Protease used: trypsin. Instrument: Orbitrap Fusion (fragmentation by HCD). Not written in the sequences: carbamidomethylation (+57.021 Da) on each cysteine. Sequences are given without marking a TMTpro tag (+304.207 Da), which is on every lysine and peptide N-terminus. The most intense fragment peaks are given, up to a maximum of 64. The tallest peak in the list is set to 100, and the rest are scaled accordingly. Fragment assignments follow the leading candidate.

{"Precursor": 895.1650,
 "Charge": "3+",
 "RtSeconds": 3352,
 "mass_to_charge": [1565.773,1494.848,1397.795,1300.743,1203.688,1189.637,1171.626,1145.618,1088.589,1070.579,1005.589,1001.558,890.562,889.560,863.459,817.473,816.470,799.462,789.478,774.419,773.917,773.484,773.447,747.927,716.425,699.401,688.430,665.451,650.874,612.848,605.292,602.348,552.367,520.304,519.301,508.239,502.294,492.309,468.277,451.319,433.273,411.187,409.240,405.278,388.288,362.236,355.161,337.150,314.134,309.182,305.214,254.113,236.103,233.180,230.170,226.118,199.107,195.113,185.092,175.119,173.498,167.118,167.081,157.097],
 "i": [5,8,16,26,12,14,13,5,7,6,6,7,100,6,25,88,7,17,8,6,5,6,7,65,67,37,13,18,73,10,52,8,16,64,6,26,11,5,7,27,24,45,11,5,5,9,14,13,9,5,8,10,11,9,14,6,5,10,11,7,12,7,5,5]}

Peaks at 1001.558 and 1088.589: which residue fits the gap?
With a residue mass of 87.032, serine (S) matches the gap of 87.031.

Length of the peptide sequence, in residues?
Residue count: 21.

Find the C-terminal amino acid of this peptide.
K, lysine.

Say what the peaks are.
mz,ion
157.097,internal SP-28
167.081,internal SP-18
167.118,internal PP-28
185.092,internal SP
195.113,internal PP
199.107,internal TP
226.118,internal PQ
305.214,intact tag
314.134,internal PTD
362.236,b1
405.278,a2
411.187,internal PPTD
433.273,b2
451.319,y1
492.309,a3
502.294,b3-18
508.239,internal PPPTD
520.304,b3
552.367,y2
602.348,y8(2+)
605.292,internal PPPPTD
650.874,y9(2+)
665.451,y3
688.430,a5
699.401,y10(2+)
716.425,b5
747.927,y11(2+)
789.478,a6
799.462,b6-18
817.473,b6
890.562,y5
1001.558,b8
1005.589,y6
1070.579,b9-18
1088.589,b9
1171.626,b10-18
1189.637,b10
1203.688,y8
1300.743,y9
1397.795,y10
1494.848,y11

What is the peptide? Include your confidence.
GASPVTPSSTPPPPTDPQLTK, 0.99

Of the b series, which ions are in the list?
b1, b2, b3, b5, b6, b8, b9 and b10.

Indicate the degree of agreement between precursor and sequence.
The error is +0.2 ppm relative to the theoretical m/z of 895.1648.

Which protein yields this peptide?
Centrosomal protein 170B (Cep170b, D4A1G8), residues 532 to 552.

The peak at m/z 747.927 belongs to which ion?
m/z 747.927 is assigned as y11(2+), that is, the last 11 residues (PPPPTDPQLTK), charge 2+.